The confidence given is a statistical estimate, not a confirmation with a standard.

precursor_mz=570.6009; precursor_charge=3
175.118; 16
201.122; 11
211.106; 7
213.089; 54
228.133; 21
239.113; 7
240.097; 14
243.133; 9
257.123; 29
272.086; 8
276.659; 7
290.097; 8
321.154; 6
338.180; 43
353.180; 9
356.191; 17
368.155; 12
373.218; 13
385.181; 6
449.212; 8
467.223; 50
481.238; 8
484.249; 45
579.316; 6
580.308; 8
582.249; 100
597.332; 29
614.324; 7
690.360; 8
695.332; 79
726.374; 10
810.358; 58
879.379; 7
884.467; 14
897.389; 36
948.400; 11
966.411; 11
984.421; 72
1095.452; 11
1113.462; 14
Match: VQQQLESSDLDQ[+0.9840]YR, 0.99
Modifications: deamidation on Q12 | Elemental formula: C71H112N20O29 | Explained intensity: 80% | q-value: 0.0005 | Stretches of unproven order: V1-Q2
Annotated peaks:
175.118; 16 <y1>
201.122; 11 <none>
211.106; 7 <b2-NH3>
213.089; 54 <none>
228.133; 21 <b2>
239.113; 7 <none>
240.097; 14 <none>
243.133; 9 <int LE>
257.123; 29 <int QQ>
272.086; 8 <int SSD-H2O>
276.659; 7 <none>
290.097; 8 <int SSD>
321.154; 6 <y2-NH3>
338.180; 43 <y2>
353.180; 9 <none>
356.191; 17 <b3>
368.155; 12 <none>
373.218; 13 <none>
385.181; 6 <int QQQ>
449.212; 8 <y3-H2O>
467.223; 50 <y3>
481.238; 8 <none>
484.249; 45 <b4>
579.316; 6 <b5-H2O>
580.308; 8 <b5-NH3>
582.249; 100 <y4>
597.332; 29 <b5>
614.324; 7 <none>
690.360; 8 <none>
695.332; 79 <y5>
726.374; 10 <b6>
810.358; 58 <y6>
879.379; 7 <y7-H2O>
884.467; 14 <none>
897.389; 36 <y7>
948.400; 11 <none>
966.411; 11 <y8-H2O>
984.421; 72 <y8>
1095.452; 11 <y9-H2O>
1113.462; 14 <y9>

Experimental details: The peptides result from digestion with trypsin. Note that the data were acquired on Orbitrap Fusion Lumos with HCD fragmentation.